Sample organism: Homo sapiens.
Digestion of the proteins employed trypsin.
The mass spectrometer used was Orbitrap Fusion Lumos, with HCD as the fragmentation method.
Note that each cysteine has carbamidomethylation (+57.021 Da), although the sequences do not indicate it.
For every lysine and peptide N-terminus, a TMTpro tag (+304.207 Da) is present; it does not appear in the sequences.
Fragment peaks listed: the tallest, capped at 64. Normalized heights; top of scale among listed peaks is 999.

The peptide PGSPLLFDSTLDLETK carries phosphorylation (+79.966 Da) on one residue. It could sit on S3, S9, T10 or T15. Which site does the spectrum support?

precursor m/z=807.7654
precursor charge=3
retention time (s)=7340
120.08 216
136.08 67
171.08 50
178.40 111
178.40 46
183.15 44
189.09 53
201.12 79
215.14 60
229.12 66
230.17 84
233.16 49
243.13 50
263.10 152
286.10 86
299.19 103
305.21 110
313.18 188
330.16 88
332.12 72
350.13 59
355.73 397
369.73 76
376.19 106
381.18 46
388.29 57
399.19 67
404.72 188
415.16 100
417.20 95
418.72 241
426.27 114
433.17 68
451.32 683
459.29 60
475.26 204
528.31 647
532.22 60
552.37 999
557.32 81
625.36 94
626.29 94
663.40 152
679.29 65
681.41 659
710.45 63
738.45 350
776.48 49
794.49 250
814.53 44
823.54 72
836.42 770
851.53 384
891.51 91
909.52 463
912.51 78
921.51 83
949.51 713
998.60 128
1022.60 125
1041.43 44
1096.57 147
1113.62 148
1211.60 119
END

Site: S3. Peptide: PGS(+79.97)PLLFDSTLDLETK. What is seen for b5 at 836.42, b6 at 949.51 and b7 at 1096.57 fits S3 and does not fit S9. Judged by b5 at 836.42, b6 at 949.51 and b7 at 1096.57, the fit is to S3 and not to T10. Agreement with y2 at 552.37, b5 at 836.42 and b6 at 949.51 is found for S3 but not for T15.

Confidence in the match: 99%
Annotated peaks:
120.08: imm. F
171.08: ST-H2O internal
189.09: ST internal
201.12: LD-CO internal
215.14: TL internal
229.12: LD internal
243.13: LE internal
263.10: FD internal
305.21: intact tag
330.16: TLD internal
332.12: FDS-H2O internal
350.13: FDS internal
376.19: LFD internal
417.20: DSTL internal
451.32: y1
459.29: b2
528.31: b3-H3PO4
552.37: y2
625.36: b4-H3PO4
626.29: b3
663.40: y3-H2O
681.41: y3
738.45: b5-H3PO4
776.48: y4-H2O
794.49: y4
836.42: b5
851.53: b6-H3PO4
891.51: y5-H2O
909.52: y5
921.51: a6
949.51: b6
998.60: b7-H3PO4
1022.60: y6
1096.57: b7
1113.62: b8-H3PO4
1211.60: b8